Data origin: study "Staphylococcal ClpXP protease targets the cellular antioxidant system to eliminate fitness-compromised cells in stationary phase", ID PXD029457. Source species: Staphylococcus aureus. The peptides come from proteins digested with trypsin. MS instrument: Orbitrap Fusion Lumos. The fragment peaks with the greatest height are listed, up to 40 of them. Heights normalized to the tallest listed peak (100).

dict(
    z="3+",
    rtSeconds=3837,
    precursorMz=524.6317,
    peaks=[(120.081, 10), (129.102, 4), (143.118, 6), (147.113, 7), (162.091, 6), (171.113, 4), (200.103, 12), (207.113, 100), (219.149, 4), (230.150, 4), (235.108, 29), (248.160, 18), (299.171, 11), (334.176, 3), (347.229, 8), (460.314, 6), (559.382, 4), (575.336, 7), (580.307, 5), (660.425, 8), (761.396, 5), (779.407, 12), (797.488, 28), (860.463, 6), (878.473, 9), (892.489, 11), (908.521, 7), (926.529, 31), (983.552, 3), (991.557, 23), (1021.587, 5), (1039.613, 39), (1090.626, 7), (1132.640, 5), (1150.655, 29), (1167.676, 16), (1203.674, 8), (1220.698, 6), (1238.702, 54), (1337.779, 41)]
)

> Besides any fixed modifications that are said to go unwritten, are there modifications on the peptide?
No.

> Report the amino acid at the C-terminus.
Lysine [K].

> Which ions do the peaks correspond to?
y1 (147.113); y2 (248.160); y3 (347.229); y4 (460.314); y5 (559.382); y6 (660.425); y7 (797.488); y8 (926.529); y9 (1039.613); y10 (1167.676); y11 (1238.702); y12 (1337.779); b2 (235.108); b3 (334.176); y1-H2O (129.102); y2-H2O (230.150); y8-H2O (908.521); y10-NH3 (1150.655); y10-H2O^2 (575.336); y11-H2O (1220.698); a2 (207.113); internal VA-CO (143.118); internal VA (171.113); internal AQ (200.103); internal VAQ (299.171); F immonium (120.081)

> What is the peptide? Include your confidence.
SFVAQIEHTVIVTK (confidence 99%)

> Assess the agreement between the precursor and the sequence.
Computed m/z 524.6312, giving +0.9 ppm error.

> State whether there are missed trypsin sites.
None present.